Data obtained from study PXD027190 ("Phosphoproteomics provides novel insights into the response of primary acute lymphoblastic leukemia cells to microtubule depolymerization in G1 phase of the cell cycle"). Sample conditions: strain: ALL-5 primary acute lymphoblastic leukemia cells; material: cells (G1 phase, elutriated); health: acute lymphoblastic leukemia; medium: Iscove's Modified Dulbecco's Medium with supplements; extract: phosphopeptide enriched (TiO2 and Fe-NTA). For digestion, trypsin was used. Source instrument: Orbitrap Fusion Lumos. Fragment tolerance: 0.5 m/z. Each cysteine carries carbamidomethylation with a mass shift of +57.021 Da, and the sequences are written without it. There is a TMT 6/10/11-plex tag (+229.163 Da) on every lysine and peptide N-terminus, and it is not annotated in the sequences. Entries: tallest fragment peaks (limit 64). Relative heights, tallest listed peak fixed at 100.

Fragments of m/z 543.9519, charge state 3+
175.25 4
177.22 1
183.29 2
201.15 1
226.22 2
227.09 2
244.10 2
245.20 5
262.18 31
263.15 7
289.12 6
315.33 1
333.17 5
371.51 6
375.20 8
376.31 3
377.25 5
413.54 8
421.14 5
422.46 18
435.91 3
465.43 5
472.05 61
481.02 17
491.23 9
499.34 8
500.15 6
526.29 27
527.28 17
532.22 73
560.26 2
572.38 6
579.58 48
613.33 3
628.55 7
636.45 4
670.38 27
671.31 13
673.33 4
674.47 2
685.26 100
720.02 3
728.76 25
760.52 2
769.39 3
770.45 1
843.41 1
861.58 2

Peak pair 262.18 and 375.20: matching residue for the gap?
Difference 113.02, in line with leucine or isoleucine (L/I) (residue mass 113.08).

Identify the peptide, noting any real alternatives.
TSAALSTVGS(+79.97)AISR, good, 95%

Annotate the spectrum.
175.25 y1
262.18 y2
375.20 y3
422.46 b7-H2O^2+
435.91 y8^2+
472.05 b8-H2O^2+
481.02 b8^2+
572.38 y6-H3PO4
579.58 b11-H3PO4^2+
613.33 y5
628.55 b11^2+
670.38 y6
671.31 y6 M+1
673.33 b5
674.47 b5 M+1
685.26 b12^2+
728.76 b13^2+
760.52 b6
769.39 y7
770.45 y7 M+1
861.58 b7

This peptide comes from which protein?
Tumor protein D54 (TPD52L2, O43399), residues 140 to 153.